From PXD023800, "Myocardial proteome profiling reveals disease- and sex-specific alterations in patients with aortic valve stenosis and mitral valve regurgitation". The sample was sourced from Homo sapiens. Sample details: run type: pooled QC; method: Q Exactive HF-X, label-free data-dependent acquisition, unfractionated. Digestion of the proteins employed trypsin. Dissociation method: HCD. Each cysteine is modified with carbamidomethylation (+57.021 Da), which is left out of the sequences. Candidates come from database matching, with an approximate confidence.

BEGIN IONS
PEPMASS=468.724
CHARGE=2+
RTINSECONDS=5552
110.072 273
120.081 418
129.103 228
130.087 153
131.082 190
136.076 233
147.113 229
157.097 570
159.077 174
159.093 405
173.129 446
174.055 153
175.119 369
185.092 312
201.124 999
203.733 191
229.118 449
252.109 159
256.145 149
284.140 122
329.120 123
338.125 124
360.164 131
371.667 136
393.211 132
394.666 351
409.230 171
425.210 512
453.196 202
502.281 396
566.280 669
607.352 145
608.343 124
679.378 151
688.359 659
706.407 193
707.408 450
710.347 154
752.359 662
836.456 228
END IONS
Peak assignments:
| m/z | ion |
|---|---|
| 175.12 | y1 +R |
| 453.20 | y3 +MM(ox) |
| 566.28 | y4 +L |
| 752.36 | y5 +W |
| 425.21 | y6++ +P |
| 185.09 | b2 +SP |
| 502.28 | y4-CH4SO |
| 688.36 | y5-CH4SO |
| 393.21 | y6-CH4SO++ |
| 157.10 | a2 |
| 159.09 | imm(W) |
Best match: SPWLMM(ox)R
Reliability: 0.55
Lower-ranked matches: SPWLM(ox)MR (confidence 0.40)
Organism: Homo sapiens